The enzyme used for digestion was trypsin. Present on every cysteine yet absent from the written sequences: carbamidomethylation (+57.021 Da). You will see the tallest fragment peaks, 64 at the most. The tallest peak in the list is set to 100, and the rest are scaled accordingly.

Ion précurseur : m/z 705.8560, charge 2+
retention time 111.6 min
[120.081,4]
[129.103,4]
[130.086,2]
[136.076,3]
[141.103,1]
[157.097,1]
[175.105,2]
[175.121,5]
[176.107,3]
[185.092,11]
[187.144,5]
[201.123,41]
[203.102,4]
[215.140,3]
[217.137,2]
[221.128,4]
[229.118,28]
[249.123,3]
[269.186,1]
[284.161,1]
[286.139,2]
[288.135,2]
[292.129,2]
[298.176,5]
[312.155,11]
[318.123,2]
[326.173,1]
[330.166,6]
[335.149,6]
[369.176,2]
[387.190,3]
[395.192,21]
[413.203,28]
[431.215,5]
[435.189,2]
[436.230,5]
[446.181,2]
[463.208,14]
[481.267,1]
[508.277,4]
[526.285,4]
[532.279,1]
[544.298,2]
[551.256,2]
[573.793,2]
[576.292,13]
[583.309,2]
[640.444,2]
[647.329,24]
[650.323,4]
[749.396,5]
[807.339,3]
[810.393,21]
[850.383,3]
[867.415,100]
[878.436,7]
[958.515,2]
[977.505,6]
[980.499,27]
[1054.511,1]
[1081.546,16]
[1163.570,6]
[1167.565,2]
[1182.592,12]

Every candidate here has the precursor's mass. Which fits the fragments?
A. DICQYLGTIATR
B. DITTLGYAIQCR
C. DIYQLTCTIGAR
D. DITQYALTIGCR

B, that is, DITTLGYAIQCR.

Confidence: 99%
Peak identities: 175.12 (y1) | 335.15 (y2) | 463.21 (y3) | 576.29 (y4) | 647.33 (y5) | 810.39 (y6) | 867.42 (y7) | 980.50 (y8) | 1081.55 (y9) | 1182.59 (y10) | 229.12 (b2) | 330.17 (b3) | 431.22 (b4) | 544.30 (b5) | 318.12 (y2-NH3) | 446.18 (y3-NH3) | 850.38 (y7-NH3) | 312.16 (b3-H2O) | 413.20 (b4-H2O) | 526.29 (b5-H2O) | 583.31 (b6-H2O) | 201.12 (a2) | 185.09 (int. TT-H2O) | 187.14 (int. IT-CO) | 203.10 (int. TT) | 215.14 (int. IT) | 292.13 (int. GYA) | 136.08 (imm Y)
Looks chimeric with: FTGEVEVVDGGFR (2+, m/z 706.35): 249.12 (b2) | 435.19 (b4) | 436.23 (y4) | 551.26 (y5) | 650.32 (y6) | 749.40 (y7) | 878.44 (y8) | 977.51 (y9) | 1163.57 (y11)